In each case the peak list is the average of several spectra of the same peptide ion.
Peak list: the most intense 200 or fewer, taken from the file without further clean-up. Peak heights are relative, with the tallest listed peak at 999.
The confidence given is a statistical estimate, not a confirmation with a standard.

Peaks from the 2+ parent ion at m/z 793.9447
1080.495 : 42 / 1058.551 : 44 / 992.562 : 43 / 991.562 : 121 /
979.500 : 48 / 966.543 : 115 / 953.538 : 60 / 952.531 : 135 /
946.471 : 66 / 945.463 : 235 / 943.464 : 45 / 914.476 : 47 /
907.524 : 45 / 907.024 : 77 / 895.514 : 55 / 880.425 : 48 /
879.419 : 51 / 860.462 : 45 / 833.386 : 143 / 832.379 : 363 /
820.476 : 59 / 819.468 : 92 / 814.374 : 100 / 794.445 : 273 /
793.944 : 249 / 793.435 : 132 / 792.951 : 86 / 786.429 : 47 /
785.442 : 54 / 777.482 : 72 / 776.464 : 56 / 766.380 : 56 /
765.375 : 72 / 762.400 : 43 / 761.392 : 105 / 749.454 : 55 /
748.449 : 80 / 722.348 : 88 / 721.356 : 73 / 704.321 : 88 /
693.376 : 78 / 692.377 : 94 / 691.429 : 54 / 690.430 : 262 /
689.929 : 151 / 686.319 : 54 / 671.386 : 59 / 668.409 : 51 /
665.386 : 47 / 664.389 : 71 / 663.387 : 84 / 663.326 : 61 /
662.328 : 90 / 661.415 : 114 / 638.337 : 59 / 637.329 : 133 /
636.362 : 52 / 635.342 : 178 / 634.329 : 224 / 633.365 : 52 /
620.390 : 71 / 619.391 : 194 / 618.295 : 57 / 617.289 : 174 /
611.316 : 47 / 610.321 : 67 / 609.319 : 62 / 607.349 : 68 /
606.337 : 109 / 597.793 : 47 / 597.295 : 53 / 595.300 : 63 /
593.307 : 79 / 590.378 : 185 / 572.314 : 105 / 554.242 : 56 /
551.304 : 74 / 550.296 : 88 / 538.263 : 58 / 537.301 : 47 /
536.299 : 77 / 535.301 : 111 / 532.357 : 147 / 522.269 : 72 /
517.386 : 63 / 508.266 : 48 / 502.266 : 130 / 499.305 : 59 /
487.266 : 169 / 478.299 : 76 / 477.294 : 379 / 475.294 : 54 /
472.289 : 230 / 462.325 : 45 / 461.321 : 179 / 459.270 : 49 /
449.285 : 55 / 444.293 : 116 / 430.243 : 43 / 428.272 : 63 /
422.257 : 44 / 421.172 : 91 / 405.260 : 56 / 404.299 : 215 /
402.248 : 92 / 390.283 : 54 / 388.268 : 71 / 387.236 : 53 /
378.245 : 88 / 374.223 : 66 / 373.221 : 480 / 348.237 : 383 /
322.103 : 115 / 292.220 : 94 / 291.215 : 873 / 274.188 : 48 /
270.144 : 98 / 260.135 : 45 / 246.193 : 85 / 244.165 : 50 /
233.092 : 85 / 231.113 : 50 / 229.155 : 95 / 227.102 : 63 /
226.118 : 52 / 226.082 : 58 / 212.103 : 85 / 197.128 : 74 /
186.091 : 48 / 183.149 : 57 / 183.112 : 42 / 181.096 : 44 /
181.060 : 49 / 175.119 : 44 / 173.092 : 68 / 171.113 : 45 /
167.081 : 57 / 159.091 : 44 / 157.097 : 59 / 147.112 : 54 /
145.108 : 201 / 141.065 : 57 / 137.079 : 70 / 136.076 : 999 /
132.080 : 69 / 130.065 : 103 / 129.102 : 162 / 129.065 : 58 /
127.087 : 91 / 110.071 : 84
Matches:
1) (itraq4)-IDVYGFSALWK(itraq4) [secure]
Modified residues: an iTRAQ 4-plex tag on the N-terminus and an iTRAQ 4-plex tag on K11 | Share of listed intensity explained: 32% | Bonds covered: 9 of 10 | Order taken from the database: I1-D2
Peak assignments: 136.08 (immonium Y); 291.22 (y1); 373.22 (b2); 477.29 (y2); 794.45 (precursor(2+) 13C); 793.94 (precursor(2+)); 472.29 (b3); 145.11 (tag ion); 590.38 (y3); 952.53 (y7); 444.29 (a3); 661.42 (y4); 692.38 (b5); 292.22 (y1 13C); 748.45 (y5); 693.38 (b5 13C); 478.30 (y2 13C); 137.08 (immonium Y 13C); 374.22 (b2 13C); 953.54 (y7 13C); 895.51 (y6); 749.45 (y5 13C); 274.19 (y1-NH3); 979.50 (b8-H2O); 159.09 (immonium W)

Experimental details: The origin of the sample is Plasmodium falciparum. Spectra were acquired by HCD fragmentation.